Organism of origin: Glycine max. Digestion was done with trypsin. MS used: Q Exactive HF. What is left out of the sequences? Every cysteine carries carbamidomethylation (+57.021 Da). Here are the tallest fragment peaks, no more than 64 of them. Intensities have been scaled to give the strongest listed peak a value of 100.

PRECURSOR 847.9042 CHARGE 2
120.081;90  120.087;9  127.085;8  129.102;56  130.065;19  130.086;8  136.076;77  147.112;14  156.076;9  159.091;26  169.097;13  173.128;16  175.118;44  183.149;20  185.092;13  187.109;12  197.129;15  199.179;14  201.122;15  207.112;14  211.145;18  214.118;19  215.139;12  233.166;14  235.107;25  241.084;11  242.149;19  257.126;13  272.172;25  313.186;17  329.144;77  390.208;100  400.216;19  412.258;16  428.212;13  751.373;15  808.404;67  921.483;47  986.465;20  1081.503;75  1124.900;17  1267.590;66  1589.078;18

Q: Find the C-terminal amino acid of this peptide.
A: Arginine (R)

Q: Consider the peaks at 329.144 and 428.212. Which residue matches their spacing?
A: Spacing 99.068 -> valine (V), residue mass 99.068.

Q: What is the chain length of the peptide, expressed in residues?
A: Length: 16 residues.

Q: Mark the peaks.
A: y4 = 390.208, F immonium = 120.081, b4 = 329.144, y10 = 1081.503, y8 = 808.404, y11 = 1267.590, y9 = 921.483, y1 = 175.118, W immonium = 159.091, a5 = 400.216, b3 = 214.118, y7 = 751.373, b5 = 428.212

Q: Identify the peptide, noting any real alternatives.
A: GGVDVWCLGFVDGGTR [high, 99%]

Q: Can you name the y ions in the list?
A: y1, y4, y7, y8, y9, y10 and y11.

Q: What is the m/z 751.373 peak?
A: Assignment for m/z 751.373: y7, i.e. the last 7 residues (FVDGGTR), charge 1+.